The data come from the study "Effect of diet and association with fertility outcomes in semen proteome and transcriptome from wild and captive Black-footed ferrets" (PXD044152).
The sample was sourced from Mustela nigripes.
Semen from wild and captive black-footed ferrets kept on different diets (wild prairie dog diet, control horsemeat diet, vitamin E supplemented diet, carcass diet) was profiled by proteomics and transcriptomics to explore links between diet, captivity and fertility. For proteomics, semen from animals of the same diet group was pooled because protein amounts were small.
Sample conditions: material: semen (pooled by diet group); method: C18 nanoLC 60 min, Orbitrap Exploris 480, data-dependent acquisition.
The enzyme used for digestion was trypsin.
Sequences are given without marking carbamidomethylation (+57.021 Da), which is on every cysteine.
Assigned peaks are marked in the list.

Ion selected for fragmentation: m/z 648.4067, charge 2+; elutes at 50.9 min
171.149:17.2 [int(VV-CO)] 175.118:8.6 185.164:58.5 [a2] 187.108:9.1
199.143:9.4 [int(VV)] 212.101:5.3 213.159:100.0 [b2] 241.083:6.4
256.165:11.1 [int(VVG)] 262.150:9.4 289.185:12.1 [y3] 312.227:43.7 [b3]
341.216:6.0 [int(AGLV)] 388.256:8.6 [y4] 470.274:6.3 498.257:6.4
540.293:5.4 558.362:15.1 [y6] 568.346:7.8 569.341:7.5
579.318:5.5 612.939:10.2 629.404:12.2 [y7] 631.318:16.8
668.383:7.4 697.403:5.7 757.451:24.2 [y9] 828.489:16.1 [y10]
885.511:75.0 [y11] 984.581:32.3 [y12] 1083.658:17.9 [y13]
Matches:
* VIVVGAGAAGLVAAK (high)
Formula: C59H106N16O16
Calculated mass: 1294.7973 Da
Precursor error: +1.2 ppm
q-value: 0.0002
Measured neutral mass: 1294.799 Da